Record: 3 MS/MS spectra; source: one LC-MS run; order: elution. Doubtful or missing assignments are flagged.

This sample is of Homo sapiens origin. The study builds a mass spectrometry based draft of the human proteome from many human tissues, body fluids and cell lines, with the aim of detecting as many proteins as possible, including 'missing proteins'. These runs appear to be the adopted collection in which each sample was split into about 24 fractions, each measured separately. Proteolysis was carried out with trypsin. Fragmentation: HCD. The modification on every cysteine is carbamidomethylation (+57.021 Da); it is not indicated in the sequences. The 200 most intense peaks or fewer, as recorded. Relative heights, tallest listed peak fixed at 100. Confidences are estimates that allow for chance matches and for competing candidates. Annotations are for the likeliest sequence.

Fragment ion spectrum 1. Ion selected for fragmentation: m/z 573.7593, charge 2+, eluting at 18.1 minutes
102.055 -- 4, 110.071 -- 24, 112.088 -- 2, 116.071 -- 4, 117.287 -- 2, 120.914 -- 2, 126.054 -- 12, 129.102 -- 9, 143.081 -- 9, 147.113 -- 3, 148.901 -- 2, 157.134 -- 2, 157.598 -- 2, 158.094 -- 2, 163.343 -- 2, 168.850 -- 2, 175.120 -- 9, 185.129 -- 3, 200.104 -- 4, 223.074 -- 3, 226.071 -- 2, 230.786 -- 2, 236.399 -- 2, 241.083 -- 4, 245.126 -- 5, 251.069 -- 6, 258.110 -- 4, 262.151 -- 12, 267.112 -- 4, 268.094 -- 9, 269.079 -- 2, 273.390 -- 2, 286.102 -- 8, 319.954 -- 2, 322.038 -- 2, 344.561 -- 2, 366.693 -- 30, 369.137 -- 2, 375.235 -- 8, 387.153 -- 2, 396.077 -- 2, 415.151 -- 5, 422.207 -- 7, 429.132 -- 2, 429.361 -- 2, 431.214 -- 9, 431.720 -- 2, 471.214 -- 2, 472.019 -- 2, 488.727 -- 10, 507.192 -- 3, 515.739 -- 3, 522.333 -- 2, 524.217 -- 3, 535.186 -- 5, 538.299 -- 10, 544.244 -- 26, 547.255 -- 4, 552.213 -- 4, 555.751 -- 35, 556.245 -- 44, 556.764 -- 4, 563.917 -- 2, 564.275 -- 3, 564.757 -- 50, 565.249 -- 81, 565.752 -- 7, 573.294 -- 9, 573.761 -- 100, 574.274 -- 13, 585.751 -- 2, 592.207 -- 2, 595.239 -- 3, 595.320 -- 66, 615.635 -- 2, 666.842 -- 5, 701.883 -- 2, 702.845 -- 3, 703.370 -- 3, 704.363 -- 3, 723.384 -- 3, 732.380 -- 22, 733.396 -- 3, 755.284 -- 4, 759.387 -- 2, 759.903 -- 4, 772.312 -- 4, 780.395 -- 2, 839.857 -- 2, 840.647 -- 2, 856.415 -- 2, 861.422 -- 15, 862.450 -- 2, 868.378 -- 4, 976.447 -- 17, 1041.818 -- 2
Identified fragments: 102.06 is Imm-E, 110.07 is Imm-H, 112.09 is Imm-R-NH3, 143.08 is a1, 158.09 is y1-NH3, 175.12 is y1, 245.13 is y2-NH3, 258.11 is a2, 262.15 is y2, 268.09 is b2-H2O, 269.08 is b2-NH3, 286.10 is b2, 366.69 is y6^2, 375.24 is y3, 387.15 is a3, 415.15 is b3, 422.21 is y7-H2O^2, 431.21 is y7^2, 488.73 is y8^2, 538.30 is y4, 564.76 is parent-H2O^2, 565.25 is parent-NH3^2, 565.75 is parent-NH3^2+i, 573.76 is parent^2, 595.32 is y5, 732.38 is y6, 861.42 is y7, 976.45 is y8
Interpretation: (+42.01)-QDEHGYISR
Assignment confidence: very high
Could also be: none close

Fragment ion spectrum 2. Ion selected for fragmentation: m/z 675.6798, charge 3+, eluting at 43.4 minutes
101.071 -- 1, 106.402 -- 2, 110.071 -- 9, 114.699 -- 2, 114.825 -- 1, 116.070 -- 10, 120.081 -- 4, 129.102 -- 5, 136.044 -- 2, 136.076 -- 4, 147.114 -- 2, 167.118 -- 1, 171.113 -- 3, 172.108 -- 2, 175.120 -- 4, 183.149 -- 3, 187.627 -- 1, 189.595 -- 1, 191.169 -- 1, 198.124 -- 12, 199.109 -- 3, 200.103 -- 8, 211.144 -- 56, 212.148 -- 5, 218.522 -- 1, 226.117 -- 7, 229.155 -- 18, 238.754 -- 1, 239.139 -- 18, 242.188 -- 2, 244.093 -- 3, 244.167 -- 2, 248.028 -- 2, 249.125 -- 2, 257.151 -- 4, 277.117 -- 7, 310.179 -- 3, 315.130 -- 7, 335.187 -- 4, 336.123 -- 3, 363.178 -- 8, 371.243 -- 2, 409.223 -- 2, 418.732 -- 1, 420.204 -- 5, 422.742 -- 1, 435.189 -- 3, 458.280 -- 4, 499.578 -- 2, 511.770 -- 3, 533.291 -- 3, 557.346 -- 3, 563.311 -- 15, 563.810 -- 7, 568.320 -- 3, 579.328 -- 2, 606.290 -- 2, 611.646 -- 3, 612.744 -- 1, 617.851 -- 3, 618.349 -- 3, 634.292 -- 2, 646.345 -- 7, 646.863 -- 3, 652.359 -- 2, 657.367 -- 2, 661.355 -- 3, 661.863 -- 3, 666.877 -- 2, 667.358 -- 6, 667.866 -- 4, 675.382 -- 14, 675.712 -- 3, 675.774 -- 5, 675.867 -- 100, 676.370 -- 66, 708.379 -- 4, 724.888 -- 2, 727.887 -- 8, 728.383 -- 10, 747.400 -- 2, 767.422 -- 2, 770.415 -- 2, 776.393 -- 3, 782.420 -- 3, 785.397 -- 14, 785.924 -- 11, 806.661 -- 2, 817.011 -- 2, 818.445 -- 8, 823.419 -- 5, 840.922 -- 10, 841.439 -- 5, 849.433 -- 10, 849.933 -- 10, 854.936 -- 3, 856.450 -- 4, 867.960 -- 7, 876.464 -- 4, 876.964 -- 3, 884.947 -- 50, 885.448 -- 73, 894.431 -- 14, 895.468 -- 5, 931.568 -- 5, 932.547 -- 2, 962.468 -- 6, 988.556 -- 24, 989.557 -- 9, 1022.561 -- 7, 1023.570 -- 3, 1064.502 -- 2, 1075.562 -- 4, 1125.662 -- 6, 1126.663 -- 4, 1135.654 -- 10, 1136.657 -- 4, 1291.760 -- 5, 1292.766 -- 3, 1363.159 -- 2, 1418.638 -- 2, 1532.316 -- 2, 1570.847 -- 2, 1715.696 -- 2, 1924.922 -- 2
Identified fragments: 101.07 is Imm-Q, 116.07 is a1, 120.08 is Imm-F, 136.08 is Imm-Y, 175.12 is y1, 229.16 is a2, 239.14 is b2-H2O, 257.15 is b2, 310.18 is b3-H2O, 315.13 is internal AQD, 336.12 is internal DYG, 409.22 is y3, 435.19 is internal DYGV, 511.77 is y9^2, 568.32 is y10^2, 579.33 is y5, 617.85 is y11^2, 618.35 is y11^2+i, 646.35 is y12^2, 708.38 is y6, 727.89 is y13^2, 728.38 is y13^2+i, 776.39 is y14-H2O^2, 785.40 is y14^2, 840.92 is y15-NH3^2, 849.43 is y15^2, 849.93 is y15^2+i, 884.95 is y16^2, 885.45 is y16^2+i, 894.43 is y8
Interpretation: (+42.01)-TIAQDYGVLKADEGISFR
Assignment confidence: very high
Could also be: none close

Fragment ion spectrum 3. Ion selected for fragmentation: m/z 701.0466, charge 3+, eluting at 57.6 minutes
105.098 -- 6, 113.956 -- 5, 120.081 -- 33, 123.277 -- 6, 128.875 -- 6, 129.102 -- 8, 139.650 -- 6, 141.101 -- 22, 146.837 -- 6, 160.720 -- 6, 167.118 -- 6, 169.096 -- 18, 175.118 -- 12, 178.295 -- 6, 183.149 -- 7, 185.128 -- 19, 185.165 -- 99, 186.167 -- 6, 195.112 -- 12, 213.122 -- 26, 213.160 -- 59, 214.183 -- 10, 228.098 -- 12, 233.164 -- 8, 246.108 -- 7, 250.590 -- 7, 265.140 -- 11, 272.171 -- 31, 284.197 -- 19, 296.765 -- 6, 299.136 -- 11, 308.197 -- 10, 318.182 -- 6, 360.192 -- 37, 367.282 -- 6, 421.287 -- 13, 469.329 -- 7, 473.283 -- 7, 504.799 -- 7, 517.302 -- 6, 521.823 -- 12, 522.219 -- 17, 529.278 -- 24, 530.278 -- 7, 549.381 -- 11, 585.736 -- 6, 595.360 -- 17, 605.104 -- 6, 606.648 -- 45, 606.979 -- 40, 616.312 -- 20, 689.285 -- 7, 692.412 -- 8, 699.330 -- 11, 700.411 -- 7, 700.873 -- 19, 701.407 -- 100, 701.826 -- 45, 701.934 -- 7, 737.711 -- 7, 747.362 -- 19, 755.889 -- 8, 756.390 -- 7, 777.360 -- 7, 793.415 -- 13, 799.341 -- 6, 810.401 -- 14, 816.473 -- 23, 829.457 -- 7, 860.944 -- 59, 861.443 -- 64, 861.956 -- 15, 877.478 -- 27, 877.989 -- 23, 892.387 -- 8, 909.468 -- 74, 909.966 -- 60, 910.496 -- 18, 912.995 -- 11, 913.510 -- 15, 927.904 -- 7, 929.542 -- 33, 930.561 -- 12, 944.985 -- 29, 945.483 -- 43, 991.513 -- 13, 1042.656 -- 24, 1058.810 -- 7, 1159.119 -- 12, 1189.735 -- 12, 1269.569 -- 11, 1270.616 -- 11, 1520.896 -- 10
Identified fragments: 120.08 is Imm-F, 175.12 is y1, 185.17 is a2, 186.17 is a2+i, 213.16 is b2, 265.14 is y5^2, 284.20 is b3, 308.20 is internal PPL, 529.28 is y5, 530.28 is y5+i, 606.65 is y16^3, 606.98 is y16^3+i, 616.31 is y6, 699.33 is y12^2, 747.36 is y13-NH3^2, 860.94 is y15^2, 861.44 is y15^2+i, 909.47 is y16^2, 909.97 is y16^2+i, 944.99 is y17^2, 945.48 is y17^2+i, 1269.57 is y11
Interpretation: VIAPPLIKFDM(+15.99)LMSPEGAR
Assignment confidence: low
Could also be: VIAPPLIKFDMLM(+15.99)SPEGAR [low]
Same sequence; the site is what is uncertain.